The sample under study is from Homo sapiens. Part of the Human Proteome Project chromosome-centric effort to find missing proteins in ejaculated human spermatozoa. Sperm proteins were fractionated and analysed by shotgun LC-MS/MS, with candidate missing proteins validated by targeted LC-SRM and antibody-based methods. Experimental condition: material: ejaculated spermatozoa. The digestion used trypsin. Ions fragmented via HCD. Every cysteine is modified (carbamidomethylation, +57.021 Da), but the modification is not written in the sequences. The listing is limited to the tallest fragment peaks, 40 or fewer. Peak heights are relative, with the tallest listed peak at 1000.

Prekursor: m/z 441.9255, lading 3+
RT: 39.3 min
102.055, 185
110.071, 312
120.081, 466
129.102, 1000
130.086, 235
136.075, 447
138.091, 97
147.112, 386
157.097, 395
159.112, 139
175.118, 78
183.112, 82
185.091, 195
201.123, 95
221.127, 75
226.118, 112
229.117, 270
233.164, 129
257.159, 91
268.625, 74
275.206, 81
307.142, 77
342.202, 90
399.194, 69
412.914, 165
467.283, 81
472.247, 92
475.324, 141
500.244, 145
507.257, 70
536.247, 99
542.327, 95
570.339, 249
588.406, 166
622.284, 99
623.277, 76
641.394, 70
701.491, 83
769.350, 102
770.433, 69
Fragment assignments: H immonium 110.071, y1-H2O 129.102, y1-NH3 130.086, y1 147.112, a2 157.097, b2 185.091, y2 275.206, y11^3 412.914, y4 475.324, int. PSVDH 536.247, y10^2 570.339, y5 588.406, b6 623.277, y6 701.491
Candidate peptides:
  SPSVDHLLSIKK	confident
PTMs: none
Theoretical neutral mass: 1322.7558 Da
Error: -0.9 ppm
From protein: Serine/threonine-protein kinase 31 (STK31, Q9BXU1)
Protein's organism: Homo sapiens
Stretches of unproven order: S3-H6, S9-I10